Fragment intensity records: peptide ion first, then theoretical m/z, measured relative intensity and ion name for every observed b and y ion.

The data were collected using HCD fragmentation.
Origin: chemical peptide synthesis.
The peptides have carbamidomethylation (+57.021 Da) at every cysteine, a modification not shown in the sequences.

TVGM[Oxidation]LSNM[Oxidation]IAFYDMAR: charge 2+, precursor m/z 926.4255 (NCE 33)
175.119 37 (y1)
201.123 18 (b2)
246.156 10 (y2)
258.145 45 (b3)
377.197 47 (y3)
405.180 28 (b4)
492.223 27 (y4)
655.287 36 (y5)
724.339 4 (y12++)
802.355 60 (y6)
873.392 100 (y7)
986.476 52 (y8)
1133.512 15 (y9)
1247.555 21 (y10)
1334.587 36 (y11)
1360.628 4 (b12)
1447.671 14 (y12)
1651.728 5 (y14)

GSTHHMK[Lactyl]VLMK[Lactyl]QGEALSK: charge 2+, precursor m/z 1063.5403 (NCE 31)
147.113 5 (y1)
234.145 1 (y2)
347.229 1 (y3)
547.309 2 (y5)
604.330 6 (y6)
638.352 1 (y11++)
732.389 31 (y7)
932.505 13 (y8)
990.487 1 (b17++)
1063.535 100 (b9)
1063.545 100 (y9)
1194.576 20 (b10)
1394.692 10 (b11)

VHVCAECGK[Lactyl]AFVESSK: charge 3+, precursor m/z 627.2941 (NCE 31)
147.113 98 (y1)
161.092 8 (y3++)
234.145 60 (y2)
237.135 60 (b2)
248.620 13 (b4++)
321.177 81 (y3)
336.203 12 (b3)
348.682 13 (y6++)
384.200 7 (y7++)
450.219 35 (y4)
484.258 2 (y8++)
549.288 85 (y5)
567.271 5 (b5)
696.313 10 (b6)
696.356 100 (y6)
715.831 2 (b12++)
767.393 73 (y7)
856.344 3 (b7)
1024.531 3 (y9)

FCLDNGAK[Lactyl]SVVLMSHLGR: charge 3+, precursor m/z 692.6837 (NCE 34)
175.119 38 (y1)
232.140 23 (y2)
285.161 7 (y5++)
345.224 14 (y3)
350.682 6 (y6++)
482.283 17 (y4)
549.808 6 (y10++)
569.315 62 (y5)
649.866 5 (y11++)
700.356 64 (y6)
707.282 5 (b6)
813.440 100 (y7)
828.430 10 (y15++)
912.508 89 (y8)
1011.577 33 (y9)
1098.609 99 (y10)
1298.725 34 (y11)
1426.783 9 (y13)

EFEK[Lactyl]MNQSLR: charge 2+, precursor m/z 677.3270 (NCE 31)
175.119 31 (y1)
277.118 19 (b2)
288.203 41 (y2)
374.692 1 (y6++)
375.235 37 (y3)
406.161 5 (b3)
426.184 1 (b6++)
474.750 6 (y7++)
503.294 24 (y4)
606.277 5 (b4)
612.806 1 (y9++)
617.337 80 (y5)
737.317 1 (b5)
748.377 100 (y6)
851.360 1 (b6)
948.493 41 (y7)
1066.451 1 (b8)
1077.536 40 (y8)
1224.604 2 (y9)

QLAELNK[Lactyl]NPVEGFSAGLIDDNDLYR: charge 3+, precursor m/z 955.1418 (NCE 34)
175.119 100 (y1)
242.150 27 (b2)
313.187 15 (b3)
451.266 38 (y3)
680.336 26 (y5)
795.363 36 (y6)
910.390 54 (y7)
1023.474 47 (y8)
1136.558 19 (y9)
1193.580 44 (y10)
1264.617 24 (y11)
1351.649 32 (y12)